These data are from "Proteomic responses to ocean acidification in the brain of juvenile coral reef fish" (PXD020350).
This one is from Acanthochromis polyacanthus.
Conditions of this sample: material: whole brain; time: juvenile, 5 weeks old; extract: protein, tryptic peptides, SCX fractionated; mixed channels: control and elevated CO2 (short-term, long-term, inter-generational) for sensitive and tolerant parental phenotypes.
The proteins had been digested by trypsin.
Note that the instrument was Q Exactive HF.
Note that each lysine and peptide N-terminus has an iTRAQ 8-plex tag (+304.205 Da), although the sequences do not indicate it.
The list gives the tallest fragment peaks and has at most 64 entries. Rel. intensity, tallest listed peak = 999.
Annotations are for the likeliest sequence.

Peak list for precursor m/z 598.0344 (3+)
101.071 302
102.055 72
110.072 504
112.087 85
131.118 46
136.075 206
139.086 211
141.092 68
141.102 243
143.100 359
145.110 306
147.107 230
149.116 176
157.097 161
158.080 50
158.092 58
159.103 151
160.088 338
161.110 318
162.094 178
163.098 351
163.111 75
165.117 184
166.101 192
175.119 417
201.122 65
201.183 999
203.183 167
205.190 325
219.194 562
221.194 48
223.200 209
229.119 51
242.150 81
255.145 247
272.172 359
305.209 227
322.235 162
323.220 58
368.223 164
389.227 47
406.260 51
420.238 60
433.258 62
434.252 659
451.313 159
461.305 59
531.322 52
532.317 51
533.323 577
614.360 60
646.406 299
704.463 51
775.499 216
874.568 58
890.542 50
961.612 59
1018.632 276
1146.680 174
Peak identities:
b1: 434.252
b2: 533.323
y1: 175.119
y2: 272.172
Q immonium: 101.071
b3: 646.406
y7: 1018.632
y2-17: 255.145
whole tag: 305.209
y4: 775.499
y8: 1146.680
R-17 immonium: 112.087
E immonium: 102.055
y6: 961.612
y5: 874.568
y1-17: 158.092
a1: 406.260
y3: 704.463
Best candidate: EVLQGSVAKPR (0.99)
Modifications: only the fixed ones | Mass error: -0.8 ppm | Matched intensity: 35% | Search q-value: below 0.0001 | Protein: Ribosomal protein (A0A3Q1EMF9) | Residues: 15-25 | Protein's organism: Acanthochromis polyacanthus | Precursor neutral mass: 1791.081 Da | Residues whose order the peaks leave open: none